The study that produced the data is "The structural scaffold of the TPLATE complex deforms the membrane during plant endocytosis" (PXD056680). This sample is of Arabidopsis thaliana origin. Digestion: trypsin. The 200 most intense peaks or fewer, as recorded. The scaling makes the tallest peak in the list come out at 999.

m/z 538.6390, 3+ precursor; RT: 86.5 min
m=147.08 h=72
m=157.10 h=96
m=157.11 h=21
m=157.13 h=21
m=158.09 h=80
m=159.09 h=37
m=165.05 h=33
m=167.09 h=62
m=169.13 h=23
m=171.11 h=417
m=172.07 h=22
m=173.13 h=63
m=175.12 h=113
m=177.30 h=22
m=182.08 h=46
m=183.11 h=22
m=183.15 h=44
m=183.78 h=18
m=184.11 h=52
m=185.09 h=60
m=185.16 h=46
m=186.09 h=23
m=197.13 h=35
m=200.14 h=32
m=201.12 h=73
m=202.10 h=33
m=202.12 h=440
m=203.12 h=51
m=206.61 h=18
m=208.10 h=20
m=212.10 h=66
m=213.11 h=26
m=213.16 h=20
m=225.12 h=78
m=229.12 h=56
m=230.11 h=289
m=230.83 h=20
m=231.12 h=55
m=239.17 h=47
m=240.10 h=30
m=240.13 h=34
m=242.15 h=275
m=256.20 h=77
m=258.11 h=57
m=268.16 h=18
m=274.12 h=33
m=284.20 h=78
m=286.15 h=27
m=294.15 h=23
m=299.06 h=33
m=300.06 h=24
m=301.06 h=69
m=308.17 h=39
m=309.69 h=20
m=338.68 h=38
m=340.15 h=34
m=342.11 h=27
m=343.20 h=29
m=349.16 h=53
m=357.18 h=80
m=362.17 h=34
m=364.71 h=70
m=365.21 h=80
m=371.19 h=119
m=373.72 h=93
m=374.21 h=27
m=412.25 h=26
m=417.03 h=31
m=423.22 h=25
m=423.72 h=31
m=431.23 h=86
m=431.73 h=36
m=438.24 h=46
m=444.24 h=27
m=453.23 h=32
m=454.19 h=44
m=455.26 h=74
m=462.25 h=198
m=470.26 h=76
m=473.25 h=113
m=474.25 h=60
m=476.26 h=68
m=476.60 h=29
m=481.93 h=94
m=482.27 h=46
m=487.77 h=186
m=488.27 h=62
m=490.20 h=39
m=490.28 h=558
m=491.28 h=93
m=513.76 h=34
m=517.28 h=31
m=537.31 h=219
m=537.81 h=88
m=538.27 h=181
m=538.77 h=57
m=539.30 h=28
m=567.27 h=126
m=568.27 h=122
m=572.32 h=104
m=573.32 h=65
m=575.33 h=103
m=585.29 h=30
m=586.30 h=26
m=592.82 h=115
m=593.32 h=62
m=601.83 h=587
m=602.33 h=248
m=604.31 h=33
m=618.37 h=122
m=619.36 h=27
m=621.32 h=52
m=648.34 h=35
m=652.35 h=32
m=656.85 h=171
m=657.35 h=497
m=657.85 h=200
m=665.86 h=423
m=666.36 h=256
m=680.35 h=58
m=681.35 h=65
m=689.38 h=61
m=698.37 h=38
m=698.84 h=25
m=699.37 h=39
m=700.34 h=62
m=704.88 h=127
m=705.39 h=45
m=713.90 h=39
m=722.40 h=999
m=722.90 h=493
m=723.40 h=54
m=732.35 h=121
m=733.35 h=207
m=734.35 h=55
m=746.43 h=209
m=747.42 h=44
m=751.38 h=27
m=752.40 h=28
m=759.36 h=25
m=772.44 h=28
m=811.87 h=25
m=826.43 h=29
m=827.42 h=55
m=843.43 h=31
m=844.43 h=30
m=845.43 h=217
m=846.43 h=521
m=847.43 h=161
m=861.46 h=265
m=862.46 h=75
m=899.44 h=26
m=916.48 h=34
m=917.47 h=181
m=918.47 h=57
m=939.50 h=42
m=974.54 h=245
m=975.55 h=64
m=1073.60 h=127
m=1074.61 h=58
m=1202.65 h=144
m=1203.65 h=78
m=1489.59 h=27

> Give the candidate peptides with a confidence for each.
{"AVLQEVLDQKPAFR": "99%"}

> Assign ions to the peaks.
| m/z | ion |
|---|---|
| 175.12 | y1 +R |
| 490.28 | y4 +PAF |
| 618.37 | y5 +K |
| 309.69 | y5(2+) |
| 746.43 | y6 +Q |
| 373.72 | y6(2+) |
| 861.46 | y7 +D |
| 431.23 | y7(2+) |
| 974.54 | y8 +L |
| 487.77 | y8(2+) |
| 1073.60 | y9 +V |
| 1202.65 | y10 +E |
| 601.83 | y10(2+) |
| 665.86 | y11(2+) +Q |
| 444.24 | y11(3+) |
| 722.40 | y12(2+) +L |
| 481.93 | y12(3+) |
| 171.11 | b2 +AV |
| 284.20 | b3 +L |
| 412.25 | b4 +Q |
| 157.11 | y1-18 |
| 158.09 | y1-17 |
| 473.25 | y4-17 |
| 365.21 | y6-17(2+) |
| 592.82 | y10-18(2+) |
| 656.85 | y11-18(2+) |
| 657.35 | y11-17(2+) |
| 256.20 | a3 |
| 185.16 | int(VL-28) |
| 201.12 | int(EV-28) |
| 213.16 | int(VL) |
| 229.12 | int(EV) |
| 230.11 | int(QE-28) |
| 240.10 | int(QE-18) |
| 242.15 | int(LQ) |
| 258.11 | int(QE) |
| 357.18 | int(QEV) |
| 371.19 | int(LQE) |
| 470.26 | int(VLQE) |
| 231.12 | int(QE-28)+i |
| 431.73 | y7(2+)+i |
| 474.25 | y4-17+i |
| 482.27 | y12(3+)+i |
| 488.27 | y8(2+)+i |
| 491.28 | y4+i |
| 593.32 | y10-18(2+)+i |
| 602.33 | y10(2+)+i |
| 657.85 | y11-17(2+)+i |
| 666.36 | y11(2+)+i |
| 722.90 | y12(2+)+i |
| 723.40 | y12(2+)+2i |
| 862.46 | y7+i |
| 975.55 | y8+i |
| 1074.61 | y9+i |
| 1203.65 | y10+i |